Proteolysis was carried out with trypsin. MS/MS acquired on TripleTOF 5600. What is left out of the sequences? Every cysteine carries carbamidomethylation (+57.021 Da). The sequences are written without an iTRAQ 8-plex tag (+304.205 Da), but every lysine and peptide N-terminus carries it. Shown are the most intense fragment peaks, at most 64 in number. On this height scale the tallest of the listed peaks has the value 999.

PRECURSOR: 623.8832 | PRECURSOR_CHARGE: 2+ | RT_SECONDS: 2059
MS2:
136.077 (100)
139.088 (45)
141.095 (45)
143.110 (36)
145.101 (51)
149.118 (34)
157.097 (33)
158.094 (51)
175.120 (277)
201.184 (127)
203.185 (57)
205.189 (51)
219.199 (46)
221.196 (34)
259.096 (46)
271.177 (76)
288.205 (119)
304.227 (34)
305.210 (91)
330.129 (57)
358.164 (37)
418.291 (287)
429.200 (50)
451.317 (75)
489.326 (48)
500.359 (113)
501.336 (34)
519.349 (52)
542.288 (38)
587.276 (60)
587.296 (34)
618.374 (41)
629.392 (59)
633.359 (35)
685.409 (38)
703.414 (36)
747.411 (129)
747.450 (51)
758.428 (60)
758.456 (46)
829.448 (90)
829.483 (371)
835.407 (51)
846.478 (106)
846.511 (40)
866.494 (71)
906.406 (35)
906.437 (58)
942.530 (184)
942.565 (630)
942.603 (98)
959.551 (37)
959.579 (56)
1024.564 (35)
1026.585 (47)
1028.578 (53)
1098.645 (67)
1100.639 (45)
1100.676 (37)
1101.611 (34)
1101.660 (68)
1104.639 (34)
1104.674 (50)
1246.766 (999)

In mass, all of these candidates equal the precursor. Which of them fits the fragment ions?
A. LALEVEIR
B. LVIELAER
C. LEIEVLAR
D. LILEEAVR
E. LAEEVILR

E = LAEEVILR. Number of matched b and y ions: 7 for A, 3 for B, 3 for C, 3 for D and 12 for E.

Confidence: high
Matched peaks: {"158.094": "y1-17", "175.120": "y1", "271.177": "y2-17", "288.205": "y2", "305.210": "cleaved tag", "330.129": "int AEE", "418.291": "b1", "489.326": "b2", "500.359": "y4", "618.374": "b3", "629.392": "y5", "747.411": "b4", "758.428": "y6", "829.483": "y7", "846.478": "b5", "959.579": "b6", "1246.766": "precursor"}